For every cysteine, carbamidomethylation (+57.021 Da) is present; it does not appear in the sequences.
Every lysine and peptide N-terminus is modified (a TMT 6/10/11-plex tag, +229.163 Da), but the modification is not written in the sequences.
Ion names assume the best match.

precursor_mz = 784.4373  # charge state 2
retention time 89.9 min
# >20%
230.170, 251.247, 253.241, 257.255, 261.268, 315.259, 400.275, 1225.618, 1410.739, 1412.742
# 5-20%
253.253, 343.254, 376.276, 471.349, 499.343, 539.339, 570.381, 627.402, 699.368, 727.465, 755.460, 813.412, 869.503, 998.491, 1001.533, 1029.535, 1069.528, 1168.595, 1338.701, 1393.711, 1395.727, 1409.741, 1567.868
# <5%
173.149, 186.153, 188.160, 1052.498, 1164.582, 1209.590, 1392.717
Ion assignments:
y1	376.28
y2	539.34
y3	699.37
y4	813.41
y6	998.49
y7	1069.53
y8	1168.60
y9	1225.62
b1	343.25
b2	400.28
b3	499.34
b4	570.38
b5	627.40
b6	755.46
b7	869.50
b8	1029.54
y7-NH3	1052.50
a1	315.26
a3	471.35
a6	727.47
a8	1001.53
prec	1567.87
cleaved tag	230.17
First choice: IGVAGQNCYK
Confidence in the match: 0.99
PTMs: only the fixed ones
Chemical formula: C63[13C]8H116N16[15N]2O19S
Mass error: +0.4 ppm
Matched intensity: 45%
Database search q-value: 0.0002
Precursor neutral mass: 1566.860 Da
Residues whose order the peaks leave open: none

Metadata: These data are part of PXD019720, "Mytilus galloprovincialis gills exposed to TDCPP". Sampled organism(s): Mytilus galloprovincialis. Mediterranean mussels were exposed for 7 and 28 days to seawater (control), an acetone solvent control, or 10 µg/L of the flame retardant TDCPP, and their gill proteomes were compared. Gill protein pools from the six treatments were labelled with TMT 6-plex, with one pool per treatment in each of three multiplexed experiments. Each experiment was split into eight high-pH reversed-phase fractions. Sample details: run type: fraction series; material: gills; mixed conditions: control, solvent control (acetone) and TDCPP 10 µg/L at 7 and 28 days; extract: high pH reversed-phase peptide fraction; fraction: fraction 6. The enzyme used for digestion was trypsin. These spectra were measured on LTQ Orbitrap Elite.